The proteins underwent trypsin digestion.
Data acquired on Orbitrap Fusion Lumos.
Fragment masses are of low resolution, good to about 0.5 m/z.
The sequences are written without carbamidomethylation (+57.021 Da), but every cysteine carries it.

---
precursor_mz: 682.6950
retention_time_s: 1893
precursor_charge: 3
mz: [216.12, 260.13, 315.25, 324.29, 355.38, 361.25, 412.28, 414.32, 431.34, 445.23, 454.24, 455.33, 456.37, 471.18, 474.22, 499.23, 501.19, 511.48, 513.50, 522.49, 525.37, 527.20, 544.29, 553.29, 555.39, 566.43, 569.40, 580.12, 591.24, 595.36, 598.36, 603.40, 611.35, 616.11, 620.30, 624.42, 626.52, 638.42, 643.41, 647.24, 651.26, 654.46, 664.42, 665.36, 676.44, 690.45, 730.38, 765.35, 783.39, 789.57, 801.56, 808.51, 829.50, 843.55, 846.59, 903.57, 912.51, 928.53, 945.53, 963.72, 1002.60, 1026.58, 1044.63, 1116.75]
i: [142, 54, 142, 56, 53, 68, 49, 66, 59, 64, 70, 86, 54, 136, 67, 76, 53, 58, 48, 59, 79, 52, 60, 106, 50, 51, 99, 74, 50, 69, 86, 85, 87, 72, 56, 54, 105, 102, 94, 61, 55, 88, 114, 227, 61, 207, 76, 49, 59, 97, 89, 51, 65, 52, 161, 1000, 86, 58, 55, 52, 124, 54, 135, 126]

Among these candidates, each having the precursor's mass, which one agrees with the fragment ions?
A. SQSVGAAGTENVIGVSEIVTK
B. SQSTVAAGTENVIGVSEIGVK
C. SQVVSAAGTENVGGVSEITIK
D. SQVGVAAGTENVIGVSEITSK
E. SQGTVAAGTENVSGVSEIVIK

Answer: C
For the b and y ions, the match counts are 7 for A, 2 for B, 17 for C, 5 for D and 3 for E.

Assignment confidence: 0.99
Fragment assignments: 903.57 (y9), 690.45 (y6), 846.59 (y8), 315.25 (b3), 216.12 (b2), 1044.63 (b11), 1116.75 (y11), 1002.60 (y10), 789.57 (y7), 643.41 (b7), 801.56 (b9), 912.51 (b10-18), 603.40 (y5), 361.25 (y3), 414.32 (b4), 829.50 (y8-17), 1026.58 (b11-18), 843.55 (b18(2+)), 555.39 (b6-17)